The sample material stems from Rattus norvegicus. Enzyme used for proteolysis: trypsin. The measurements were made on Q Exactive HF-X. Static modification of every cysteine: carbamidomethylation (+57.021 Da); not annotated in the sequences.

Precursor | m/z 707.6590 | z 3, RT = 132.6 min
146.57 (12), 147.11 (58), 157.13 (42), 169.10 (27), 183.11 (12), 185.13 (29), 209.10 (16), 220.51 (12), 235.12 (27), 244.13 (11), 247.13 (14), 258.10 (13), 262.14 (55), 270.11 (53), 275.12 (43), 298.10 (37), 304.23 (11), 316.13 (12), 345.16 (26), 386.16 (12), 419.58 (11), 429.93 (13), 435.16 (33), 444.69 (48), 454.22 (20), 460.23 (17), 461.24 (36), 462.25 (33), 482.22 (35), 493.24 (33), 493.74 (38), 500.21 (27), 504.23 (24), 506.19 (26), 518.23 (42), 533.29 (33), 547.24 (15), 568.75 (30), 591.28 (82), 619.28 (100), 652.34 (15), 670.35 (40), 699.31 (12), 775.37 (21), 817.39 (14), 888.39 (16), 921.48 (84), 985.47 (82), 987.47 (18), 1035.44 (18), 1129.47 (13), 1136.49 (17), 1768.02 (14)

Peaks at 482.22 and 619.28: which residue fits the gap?
That is a gap of 137.06, so it matches histidine (H) (residue mass 137.06).

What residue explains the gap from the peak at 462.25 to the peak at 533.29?
The step is 71.04; alanine (A) has residue mass 71.04 and matches it.

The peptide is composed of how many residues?
Length: 19 residues.

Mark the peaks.
147.11 [y_1] | 262.14 [y_2] | 462.25 [y_4] | 533.29 [y_5] | 670.35 [y_6] | 817.39 [y_7] | 985.47 [y_9] | 493.24 [y_9²⁺] | 185.13 [b_2] | 345.16 [b_3] | 482.22 [b_4] | 619.28 [b_5] | 888.39 [b_8] | 444.69 [b_8²⁺] | 1035.44 [b_9] | 518.23 [b_9²⁺] | 1136.49 [b_10] | 568.75 [b_10²⁺] | 244.13 [y_2-H2O] | 652.34 [y_6-H2O] | 921.48 [y_9-CH4SO] | 461.24 [y_9-CH4SO²⁺] | 157.13 [a_2] | 454.22 [a_4] | 591.28 [a_5] | 169.10 [internal PA] | 209.10 [internal HA] | 235.12 [internal HP] | 247.13 [internal HH-CO] | 270.11 [internal PGD] | 275.12 [internal HH] | 298.10 [internal CH] | 316.13 [internal PAM(ox)] | 435.16 [internal CHH] | 506.19 [internal ACHH] | 493.74 [y_9²⁺+i]

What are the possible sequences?
  LACHHPGDFTPAM(ox)HASLDK [probable, 90%]
  LACHHPGDFTP(ox)AMHASLDK [outside chance, 5%]